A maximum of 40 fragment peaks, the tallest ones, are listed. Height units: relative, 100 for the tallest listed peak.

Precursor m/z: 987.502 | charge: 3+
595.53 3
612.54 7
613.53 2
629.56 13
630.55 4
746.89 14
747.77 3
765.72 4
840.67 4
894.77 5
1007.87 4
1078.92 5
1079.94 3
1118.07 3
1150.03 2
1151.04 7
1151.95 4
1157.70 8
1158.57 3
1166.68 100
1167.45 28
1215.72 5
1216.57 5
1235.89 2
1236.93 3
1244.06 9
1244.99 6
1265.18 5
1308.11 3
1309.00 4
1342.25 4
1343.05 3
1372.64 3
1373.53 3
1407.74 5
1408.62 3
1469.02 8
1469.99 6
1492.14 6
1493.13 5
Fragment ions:
mz,ion
765.72,y_7
894.77,y_8
1007.87,y_9
1078.92,y_10
1150.03,y_11
1236.93,y_12
1492.14,y_15
746.89,y_15 2+
1166.68,y_23 2+
629.56,b_6
612.54,b_6-NH3
613.53,b_6-NH3 isotope
630.55,b_6 isotope
1079.94,y_10 isotope
1493.13,y_15 isotope
Leading candidate: NVANMVPPPEQ(+0.98)AGYPGTSAALEYAVTALK - 0.40 or NVANMVPPPEQAGYPGTSAALEYAVTALK via the M+1 peak - 0.30 or something else - 0.30
Either deamidation, or the instrument picked a heavier isotope.
Measured neutral mass: 2959.484 Da

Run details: Sample organism: Selaginella moellendorffii. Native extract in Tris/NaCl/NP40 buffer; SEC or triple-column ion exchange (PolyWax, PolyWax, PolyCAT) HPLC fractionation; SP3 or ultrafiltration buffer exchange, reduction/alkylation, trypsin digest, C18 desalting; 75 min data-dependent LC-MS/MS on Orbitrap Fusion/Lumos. The sample: run type: fraction series; material: green tissue; extract: native protein extract, size exclusion chromatography; fraction: SEC fraction 26. Digest: trypsin. The instrument used was Orbitrap Fusion Lumos. Fragment tolerance: 0.5 m/z.